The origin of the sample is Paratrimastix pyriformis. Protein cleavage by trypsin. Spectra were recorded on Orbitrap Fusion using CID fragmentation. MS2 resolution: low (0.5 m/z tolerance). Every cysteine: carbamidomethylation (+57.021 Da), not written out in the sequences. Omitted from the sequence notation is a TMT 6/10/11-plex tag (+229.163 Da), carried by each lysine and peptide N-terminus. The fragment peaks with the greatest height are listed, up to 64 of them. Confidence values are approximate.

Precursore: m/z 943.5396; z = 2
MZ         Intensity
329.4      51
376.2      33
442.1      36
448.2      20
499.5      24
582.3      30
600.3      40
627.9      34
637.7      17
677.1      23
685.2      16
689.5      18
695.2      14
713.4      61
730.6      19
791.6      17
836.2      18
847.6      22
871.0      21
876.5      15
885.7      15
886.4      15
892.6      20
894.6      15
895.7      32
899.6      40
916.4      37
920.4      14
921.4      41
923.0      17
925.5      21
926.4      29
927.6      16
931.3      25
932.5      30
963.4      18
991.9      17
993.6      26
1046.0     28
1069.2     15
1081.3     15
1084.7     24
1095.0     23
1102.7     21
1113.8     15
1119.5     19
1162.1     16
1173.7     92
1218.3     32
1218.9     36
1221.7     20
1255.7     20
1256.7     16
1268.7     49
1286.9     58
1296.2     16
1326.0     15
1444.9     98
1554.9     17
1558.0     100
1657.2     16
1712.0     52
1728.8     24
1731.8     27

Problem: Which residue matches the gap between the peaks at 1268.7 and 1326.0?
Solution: The separation is 57.3, consistent with glycine (G) at residue mass 57.0.

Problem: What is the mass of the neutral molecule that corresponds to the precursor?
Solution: 1885.065 Da, calculated as (m/z − 1.00728) × 2.

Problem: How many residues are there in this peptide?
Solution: Length: 16 residues.

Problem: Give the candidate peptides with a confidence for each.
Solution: {"VLGTIWANALGLTGDR": "near certain"}

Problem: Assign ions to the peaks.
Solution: b1 at 329.4, b2 at 442.1, y4 at 448.2, b3 at 499.5, b4-H2O at 582.3, b4 at 600.3, b5 at 713.4, b6 at 899.6, y9 at 916.4, b8 at 1084.7, y11 at 1173.7, b10 at 1268.7, y12 at 1286.9, b11 at 1326.0, y14 at 1444.9, y15 at 1558.0, b15 at 1712.0

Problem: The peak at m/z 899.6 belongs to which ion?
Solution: At m/z 899.6: b6, corresponding to the first 6 residues (VLGTIW), charge 1+.

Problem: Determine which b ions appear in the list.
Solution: b1, b2, b3, b4, b5, b6, b8, b10, b11 and b15.

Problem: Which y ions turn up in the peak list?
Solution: y4, y9, y11, y12, y14 and y15.

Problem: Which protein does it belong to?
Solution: DUF1761 domain-containing protein (PAPYR_4325, A0ABQ8UK47), residues 28 to 43.